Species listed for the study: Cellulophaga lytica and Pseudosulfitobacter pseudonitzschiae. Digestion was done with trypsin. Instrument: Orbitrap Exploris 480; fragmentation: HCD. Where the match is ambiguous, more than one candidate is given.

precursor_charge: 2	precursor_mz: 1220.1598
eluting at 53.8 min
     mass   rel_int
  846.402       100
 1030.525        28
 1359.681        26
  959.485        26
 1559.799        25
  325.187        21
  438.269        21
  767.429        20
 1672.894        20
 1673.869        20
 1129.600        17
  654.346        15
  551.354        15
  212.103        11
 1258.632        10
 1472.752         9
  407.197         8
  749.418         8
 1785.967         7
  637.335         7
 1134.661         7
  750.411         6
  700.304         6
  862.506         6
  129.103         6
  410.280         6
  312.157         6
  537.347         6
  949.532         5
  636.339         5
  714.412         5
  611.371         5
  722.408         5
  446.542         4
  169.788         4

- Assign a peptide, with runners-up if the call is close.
  VTEPNLIISLTEVALPENVMEK
Certainty: confident, 99%

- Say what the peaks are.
  y1-H2O 129.103
internal-PN 212.103
b3-H2O 312.157
internal-PNL 325.187
y3 407.197
internal-PNLI 438.269
internal-PNLII 551.354
b6-H2O 636.339
b6 654.346
b7-H2O 749.418
b7 767.429
y7 846.402
b8-H2O 862.506
b9-H2O 949.532
y8 959.485
y9 1030.525
y10 1129.600
y11 1258.632
y12 1359.681
y14 1559.799
y15 1672.894
y16 1785.967

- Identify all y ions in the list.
  y3, y7, y8, y9, y10, y11, y12, y14, y15 and y16.

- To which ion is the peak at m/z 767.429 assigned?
  The ion at m/z 767.429 is b7, corresponding to the first 7 residues (VTEPNLI), charge 1+.

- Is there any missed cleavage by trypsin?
  None were missed.

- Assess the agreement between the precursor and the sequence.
  That is an error of +3.0 ppm, since the calculated m/z is 1220.1562.